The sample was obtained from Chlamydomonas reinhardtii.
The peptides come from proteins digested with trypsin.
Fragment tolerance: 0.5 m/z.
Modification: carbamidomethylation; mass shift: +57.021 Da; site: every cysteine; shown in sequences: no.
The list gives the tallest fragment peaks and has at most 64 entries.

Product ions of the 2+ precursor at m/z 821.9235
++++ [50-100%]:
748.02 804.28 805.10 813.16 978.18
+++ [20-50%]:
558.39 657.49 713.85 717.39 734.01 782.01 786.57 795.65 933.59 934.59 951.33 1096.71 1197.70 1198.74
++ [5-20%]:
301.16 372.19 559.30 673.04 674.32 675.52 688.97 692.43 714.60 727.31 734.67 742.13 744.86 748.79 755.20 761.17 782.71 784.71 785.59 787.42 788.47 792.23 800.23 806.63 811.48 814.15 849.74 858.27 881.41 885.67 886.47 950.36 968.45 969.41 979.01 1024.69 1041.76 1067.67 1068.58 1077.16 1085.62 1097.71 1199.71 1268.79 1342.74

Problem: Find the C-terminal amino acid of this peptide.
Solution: That is lysine (K).

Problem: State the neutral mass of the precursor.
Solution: 1641.832 Da, the result of (m/z minus 1.00728) times 2.

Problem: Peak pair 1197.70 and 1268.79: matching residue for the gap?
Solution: Here the gap is 71.09, a match for alanine (A) with its residue mass of 71.04.

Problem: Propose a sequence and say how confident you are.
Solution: TATTATYLYVWAGPK, almost certain

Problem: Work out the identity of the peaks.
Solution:
301.16 y3 +GPK
372.19 y4 +A
558.39 y5 +W
657.49 y6 +V
933.59 y8 +LY
1096.71 y9 +Y
1197.70 y10 +T
1268.79 y11 +A
1085.62 b10
1342.74 b12 +WA
692.43 b7-H2O
1067.67 b10-H2O
813.16 p-H2O(2+)
559.30 y5 13C
934.59 y8 13C
1068.58 b10-H2O 13C
1097.71 y9 13C
1198.74 y10 13C

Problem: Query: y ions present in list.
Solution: y3, y4, y5, y6, y8, y9, y10 and y11.

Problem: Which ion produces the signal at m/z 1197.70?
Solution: m/z: 1197.70 | Ion: y10 | Description: the last 10 residues (TYLYVWAGPK), charge 1+

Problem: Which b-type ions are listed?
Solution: b10 and b12.

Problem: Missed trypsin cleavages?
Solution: None present.